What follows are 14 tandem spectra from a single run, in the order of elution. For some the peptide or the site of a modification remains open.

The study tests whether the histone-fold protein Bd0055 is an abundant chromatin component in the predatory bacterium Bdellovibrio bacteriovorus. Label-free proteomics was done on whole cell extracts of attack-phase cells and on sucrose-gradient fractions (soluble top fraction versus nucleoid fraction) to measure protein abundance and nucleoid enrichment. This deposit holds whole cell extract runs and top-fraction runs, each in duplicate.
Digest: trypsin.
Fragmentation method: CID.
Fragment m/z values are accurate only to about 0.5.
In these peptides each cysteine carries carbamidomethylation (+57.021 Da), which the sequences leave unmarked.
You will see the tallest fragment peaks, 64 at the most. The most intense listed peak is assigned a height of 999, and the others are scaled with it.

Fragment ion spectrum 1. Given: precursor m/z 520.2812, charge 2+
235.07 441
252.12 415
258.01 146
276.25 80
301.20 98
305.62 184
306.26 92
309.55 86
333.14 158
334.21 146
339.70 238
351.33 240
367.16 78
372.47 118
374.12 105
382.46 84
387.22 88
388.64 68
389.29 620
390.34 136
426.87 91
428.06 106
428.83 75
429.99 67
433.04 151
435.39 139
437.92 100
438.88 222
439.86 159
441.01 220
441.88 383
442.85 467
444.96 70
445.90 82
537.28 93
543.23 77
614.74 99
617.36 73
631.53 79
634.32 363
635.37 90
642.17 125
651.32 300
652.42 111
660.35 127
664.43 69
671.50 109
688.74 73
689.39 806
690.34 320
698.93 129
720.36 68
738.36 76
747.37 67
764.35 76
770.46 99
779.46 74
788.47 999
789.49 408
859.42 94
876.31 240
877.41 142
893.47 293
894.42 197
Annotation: nothing assigned
Candidates, best first: no reliable match

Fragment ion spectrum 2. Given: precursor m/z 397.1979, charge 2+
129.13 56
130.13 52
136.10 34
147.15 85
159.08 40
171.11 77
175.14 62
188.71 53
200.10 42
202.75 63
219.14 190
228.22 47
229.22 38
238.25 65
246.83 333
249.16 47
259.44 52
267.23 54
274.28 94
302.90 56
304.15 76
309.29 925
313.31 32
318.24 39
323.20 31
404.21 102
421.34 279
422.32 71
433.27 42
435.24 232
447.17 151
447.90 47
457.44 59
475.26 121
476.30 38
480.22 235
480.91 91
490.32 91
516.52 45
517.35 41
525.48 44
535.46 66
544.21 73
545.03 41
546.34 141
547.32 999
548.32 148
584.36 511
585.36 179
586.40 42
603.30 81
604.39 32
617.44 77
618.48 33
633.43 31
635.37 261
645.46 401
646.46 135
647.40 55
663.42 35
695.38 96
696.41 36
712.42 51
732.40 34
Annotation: 309.29 is y5-H2O++ | 635.37 is y5 | 435.24 is y3 | 490.32 is b5 | 617.44 is y5-H2O | 304.15 is y2 | 175.14 is y1 | 228.22 is b3-H2O | 159.08 is b2 | 618.48 is y5-H2O iso1
Candidates, best first:
1. ASSIMER (likely)

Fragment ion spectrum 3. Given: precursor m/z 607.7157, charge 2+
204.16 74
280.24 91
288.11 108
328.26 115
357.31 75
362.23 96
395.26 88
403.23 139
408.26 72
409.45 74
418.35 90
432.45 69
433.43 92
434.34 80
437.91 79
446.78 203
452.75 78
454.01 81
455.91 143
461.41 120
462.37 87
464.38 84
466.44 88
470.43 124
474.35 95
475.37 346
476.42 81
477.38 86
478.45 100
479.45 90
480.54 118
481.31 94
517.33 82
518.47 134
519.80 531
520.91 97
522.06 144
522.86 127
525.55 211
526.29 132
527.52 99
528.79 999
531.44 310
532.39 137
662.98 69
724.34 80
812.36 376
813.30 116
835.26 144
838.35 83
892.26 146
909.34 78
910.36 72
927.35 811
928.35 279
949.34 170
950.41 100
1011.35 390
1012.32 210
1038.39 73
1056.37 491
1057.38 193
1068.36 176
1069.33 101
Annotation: nothing assigned
Candidates, best first: no peptide assigned

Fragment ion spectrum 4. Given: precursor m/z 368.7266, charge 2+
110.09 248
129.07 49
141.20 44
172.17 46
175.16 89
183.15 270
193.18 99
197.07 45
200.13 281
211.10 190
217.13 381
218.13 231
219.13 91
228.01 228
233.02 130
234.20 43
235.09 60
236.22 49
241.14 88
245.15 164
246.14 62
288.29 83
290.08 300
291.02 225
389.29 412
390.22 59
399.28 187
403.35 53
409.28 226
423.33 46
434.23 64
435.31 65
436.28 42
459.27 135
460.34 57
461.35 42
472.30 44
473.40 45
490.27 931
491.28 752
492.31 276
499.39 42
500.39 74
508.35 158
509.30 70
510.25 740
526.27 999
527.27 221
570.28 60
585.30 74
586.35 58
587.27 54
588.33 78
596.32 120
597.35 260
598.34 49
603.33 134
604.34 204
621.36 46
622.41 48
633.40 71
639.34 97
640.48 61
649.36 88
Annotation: nothing assigned
Candidates, best first: unknown

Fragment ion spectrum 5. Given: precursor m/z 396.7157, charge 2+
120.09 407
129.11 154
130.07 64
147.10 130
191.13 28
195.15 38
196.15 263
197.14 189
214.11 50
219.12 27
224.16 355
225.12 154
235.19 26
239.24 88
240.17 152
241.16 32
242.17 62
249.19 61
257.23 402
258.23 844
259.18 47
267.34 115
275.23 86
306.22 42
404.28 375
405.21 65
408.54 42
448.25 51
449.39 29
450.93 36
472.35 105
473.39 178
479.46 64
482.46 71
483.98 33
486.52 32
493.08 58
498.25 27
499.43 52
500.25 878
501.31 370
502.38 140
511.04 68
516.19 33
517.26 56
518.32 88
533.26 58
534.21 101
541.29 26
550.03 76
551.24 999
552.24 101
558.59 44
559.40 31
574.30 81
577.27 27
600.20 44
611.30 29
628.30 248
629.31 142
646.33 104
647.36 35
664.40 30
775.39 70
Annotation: nothing assigned
Candidates, best first: no reliable match

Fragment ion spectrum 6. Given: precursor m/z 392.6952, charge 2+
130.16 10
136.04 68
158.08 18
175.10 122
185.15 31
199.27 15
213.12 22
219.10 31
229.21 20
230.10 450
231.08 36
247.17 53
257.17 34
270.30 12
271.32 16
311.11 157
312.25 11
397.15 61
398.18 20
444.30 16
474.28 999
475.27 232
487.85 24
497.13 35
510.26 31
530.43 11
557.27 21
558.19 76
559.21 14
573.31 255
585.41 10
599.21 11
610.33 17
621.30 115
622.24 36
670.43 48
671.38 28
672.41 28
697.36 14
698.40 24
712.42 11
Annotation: nothing assigned
Candidates, best first: no reliable match

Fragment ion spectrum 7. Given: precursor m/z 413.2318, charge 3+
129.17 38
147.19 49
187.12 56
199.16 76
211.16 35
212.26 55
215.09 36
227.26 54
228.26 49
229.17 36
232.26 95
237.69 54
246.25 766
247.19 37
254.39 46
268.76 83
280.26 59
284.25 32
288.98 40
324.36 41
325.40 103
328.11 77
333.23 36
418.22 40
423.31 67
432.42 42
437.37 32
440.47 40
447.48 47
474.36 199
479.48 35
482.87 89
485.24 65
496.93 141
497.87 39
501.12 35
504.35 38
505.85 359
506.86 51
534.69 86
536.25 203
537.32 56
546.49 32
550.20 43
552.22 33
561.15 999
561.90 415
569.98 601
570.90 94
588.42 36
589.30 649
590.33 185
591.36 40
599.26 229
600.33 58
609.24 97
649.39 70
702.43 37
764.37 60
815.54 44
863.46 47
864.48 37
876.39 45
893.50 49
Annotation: nothing assigned
Candidates, best first: no confident match

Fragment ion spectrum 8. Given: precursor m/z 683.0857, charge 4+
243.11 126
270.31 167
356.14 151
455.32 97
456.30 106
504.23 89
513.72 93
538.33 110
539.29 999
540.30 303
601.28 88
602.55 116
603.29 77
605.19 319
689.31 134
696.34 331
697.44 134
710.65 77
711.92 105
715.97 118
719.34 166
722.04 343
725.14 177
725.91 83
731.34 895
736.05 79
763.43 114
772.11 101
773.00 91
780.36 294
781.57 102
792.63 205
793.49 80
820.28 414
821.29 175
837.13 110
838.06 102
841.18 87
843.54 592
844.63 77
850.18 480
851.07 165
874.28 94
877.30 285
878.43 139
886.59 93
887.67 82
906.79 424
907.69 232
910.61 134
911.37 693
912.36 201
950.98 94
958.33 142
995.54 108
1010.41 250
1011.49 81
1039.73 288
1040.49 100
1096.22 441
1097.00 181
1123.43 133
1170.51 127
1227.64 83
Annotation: nothing assigned
Candidates, best first: no confident match

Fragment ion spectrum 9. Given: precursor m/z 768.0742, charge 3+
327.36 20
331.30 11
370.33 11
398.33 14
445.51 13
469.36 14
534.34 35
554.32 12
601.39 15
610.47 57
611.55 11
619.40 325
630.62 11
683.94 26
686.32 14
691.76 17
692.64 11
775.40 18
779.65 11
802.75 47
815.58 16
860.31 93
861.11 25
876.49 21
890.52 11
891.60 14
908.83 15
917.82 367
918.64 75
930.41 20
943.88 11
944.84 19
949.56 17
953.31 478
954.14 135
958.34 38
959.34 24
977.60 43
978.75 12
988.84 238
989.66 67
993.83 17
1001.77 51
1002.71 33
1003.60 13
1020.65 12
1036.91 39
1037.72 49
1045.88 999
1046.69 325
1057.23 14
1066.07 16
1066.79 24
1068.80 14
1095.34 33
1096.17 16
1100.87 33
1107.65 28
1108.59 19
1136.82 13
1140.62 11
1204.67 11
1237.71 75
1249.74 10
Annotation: 1045.88 is y18++ | 953.31 is b9 | 988.84 is y17++ | 954.14 is b9 iso1
Candidates, best first:
1. LVNEILAAELEVM(ox)QTQSKNR (long shot)

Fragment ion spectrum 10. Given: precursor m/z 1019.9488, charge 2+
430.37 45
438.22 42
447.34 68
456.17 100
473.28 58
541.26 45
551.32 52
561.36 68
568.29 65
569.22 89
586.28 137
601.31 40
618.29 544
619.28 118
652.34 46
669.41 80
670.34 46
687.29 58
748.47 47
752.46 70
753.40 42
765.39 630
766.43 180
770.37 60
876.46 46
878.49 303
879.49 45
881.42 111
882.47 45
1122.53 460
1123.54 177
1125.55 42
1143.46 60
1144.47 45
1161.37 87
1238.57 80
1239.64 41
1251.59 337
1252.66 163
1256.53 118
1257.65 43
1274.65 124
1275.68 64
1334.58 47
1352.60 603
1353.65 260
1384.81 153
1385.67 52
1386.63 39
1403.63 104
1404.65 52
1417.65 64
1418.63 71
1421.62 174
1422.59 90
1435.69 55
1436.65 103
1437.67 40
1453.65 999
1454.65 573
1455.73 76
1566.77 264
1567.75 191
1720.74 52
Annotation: nothing assigned
Candidates, best first: unassigned

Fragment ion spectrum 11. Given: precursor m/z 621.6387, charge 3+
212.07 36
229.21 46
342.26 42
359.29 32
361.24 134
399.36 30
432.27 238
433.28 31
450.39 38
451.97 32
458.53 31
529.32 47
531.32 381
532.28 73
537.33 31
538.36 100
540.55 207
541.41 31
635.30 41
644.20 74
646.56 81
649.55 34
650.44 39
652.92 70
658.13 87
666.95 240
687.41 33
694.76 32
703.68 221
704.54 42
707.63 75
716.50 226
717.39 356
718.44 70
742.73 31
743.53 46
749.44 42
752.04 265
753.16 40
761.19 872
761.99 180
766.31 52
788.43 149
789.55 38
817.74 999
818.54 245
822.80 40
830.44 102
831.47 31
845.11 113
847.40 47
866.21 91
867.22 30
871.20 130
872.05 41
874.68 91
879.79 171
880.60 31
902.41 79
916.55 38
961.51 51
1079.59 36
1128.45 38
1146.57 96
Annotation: nothing assigned
Candidates, best first: no reliable match

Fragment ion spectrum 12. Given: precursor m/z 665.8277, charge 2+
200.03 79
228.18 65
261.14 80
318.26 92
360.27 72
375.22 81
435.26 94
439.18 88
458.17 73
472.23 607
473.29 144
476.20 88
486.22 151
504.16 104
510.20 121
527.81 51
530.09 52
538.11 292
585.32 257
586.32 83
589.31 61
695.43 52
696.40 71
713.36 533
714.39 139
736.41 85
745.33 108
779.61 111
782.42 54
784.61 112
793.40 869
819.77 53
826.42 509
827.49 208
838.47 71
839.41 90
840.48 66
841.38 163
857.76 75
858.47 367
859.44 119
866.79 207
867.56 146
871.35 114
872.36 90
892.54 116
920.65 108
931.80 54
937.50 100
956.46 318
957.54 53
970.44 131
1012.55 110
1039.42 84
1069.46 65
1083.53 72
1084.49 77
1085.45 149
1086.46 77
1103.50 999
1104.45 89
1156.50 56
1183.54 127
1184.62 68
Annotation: 1103.50 is y8 | 472.23 is b4-H2O | 713.36 is y5 | 956.46 is y7 | 841.38 is y6 | 1085.45 is y8-H2O | 714.39 is y5 iso1 | 435.26 is y3 | 1104.45 is y8 iso1 | 375.22 is b3 | 200.03 is a2 | 696.40 is y5-NH3 | 228.18 is b2 | 1156.50 is b9 | 957.54 is y7 iso1 | 695.43 is y5-H2O
Candidates, best first:
1. NIFDQDYFIR (very likely)
Mods: none
Chemical formula: C62H87N15O18
Theoretical neutral mass: 1329.6354 Da
Order not fixed by the main ion series: N1-I2, D6-Y7, F8-I9

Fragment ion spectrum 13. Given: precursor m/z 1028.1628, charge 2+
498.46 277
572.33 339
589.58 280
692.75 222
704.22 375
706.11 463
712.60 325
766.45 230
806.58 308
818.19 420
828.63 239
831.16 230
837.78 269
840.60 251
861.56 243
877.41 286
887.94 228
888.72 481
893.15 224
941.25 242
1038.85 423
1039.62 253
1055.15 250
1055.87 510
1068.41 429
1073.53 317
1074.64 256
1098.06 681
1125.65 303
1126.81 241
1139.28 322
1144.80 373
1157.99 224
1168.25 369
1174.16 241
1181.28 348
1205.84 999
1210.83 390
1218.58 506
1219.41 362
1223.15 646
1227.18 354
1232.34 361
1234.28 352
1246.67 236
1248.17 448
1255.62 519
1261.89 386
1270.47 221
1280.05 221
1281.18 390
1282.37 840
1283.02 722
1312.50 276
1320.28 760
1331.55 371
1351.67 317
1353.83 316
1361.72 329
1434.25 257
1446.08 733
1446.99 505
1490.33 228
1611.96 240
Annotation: nothing assigned
Candidates, best first: not identified

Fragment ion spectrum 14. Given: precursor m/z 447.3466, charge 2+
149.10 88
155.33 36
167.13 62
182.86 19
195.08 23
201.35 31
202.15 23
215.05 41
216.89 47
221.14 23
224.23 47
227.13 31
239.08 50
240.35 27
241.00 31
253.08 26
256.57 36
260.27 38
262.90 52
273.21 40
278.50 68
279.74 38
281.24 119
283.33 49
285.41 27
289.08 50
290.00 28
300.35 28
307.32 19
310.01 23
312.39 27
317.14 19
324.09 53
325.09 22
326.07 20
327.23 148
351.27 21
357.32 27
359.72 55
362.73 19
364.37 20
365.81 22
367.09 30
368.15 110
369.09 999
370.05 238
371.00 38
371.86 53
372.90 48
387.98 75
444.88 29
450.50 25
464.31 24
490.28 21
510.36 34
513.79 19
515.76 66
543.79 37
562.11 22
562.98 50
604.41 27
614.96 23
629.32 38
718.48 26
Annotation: nothing assigned
Candidates, best first: not identified